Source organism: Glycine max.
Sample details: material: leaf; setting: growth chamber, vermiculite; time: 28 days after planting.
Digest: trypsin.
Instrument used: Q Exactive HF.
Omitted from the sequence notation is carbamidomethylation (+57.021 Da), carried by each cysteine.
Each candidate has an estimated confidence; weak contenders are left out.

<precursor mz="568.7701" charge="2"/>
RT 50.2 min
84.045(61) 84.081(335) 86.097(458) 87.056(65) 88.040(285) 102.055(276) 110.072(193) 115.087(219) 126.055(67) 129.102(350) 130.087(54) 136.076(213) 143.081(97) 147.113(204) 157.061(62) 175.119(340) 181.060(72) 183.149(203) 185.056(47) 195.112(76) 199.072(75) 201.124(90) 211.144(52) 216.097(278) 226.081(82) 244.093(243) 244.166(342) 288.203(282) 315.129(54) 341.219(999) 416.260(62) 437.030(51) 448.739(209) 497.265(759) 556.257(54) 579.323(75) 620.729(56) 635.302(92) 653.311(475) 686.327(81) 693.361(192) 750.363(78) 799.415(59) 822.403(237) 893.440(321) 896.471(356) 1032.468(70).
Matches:
* NEAENYQIR (confidence 99%)
Mods: none
Molecular formula: C47H73N15O18
Precursor error: -0.1 ppm
Explained intensity: 34%
Backbone bonds with an ion: 7 of 8
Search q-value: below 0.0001
Order taken from the database: N1-E2
Assigned peaks: 86.10 L/I immonium | 175.12 y1 | 893.44 y7 | 288.20 y2 | 216.10 a2 | 102.06 E immonium | 244.09 b2 | 822.40 y6 | 136.08 Y immonium | 693.36 y5 | 226.08 b2-H2O | 579.32 y4 | 87.06 a1 | 416.26 y3 | 84.05 E-H2O immonium | 315.13 b3